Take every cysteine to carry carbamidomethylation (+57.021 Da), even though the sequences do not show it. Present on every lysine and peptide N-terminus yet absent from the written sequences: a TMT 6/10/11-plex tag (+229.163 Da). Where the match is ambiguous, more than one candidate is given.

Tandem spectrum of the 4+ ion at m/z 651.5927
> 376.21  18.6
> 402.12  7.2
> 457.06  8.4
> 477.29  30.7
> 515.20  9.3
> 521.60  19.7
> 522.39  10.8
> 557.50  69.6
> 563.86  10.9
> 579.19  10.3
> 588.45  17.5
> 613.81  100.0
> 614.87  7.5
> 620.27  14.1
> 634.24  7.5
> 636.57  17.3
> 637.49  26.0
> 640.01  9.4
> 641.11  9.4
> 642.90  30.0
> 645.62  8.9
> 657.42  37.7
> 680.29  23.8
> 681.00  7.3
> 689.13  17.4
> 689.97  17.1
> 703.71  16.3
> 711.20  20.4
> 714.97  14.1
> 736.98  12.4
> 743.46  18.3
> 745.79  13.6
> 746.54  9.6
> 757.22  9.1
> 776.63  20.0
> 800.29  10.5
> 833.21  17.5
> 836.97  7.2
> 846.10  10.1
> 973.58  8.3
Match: VTEQLIEAISN(deam)GDFESYTK [fairly high, 95%]
Modified residues: deamidation on N11
Molecular formula: C110[13C]8H185N23[15N]2O40
Calculated mass: 2602.3420 Da
Backbone bonds with an ion: 9 of 18
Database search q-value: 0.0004
Source protein: Calcium/calmodulin-dependent protein kinase type II subunit alpha (Camk2a, P11798)
Protein's organism: Mus musculus
Order not shown by the fragments: V1-L5, E7-A8, D13-Y17
Marked peaks:
376.21	y1 +K
477.29	y2 +T
588.45	y8^2
645.62	y9^2 +N(deam)
689.13	y10^2 +S
745.79	y11^2 +I
846.10	y13^2 +EA
800.29	b5
557.50	b8^2 +IEA
613.81	b9^2 +I
657.42	b10^2 +S
714.97	b11^2 +N(deam)
743.46	b12^2 +G
836.97	y13-H2O^2
973.58	b16-H2O^2
402.12	a2

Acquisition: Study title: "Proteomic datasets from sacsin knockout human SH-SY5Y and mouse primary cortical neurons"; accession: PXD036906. The material is from Mus musculus. Protein cleavage by trypsin. Fragmentation technique: CID. Fragments were measured at unit resolution, so match them within 0.5 m/z.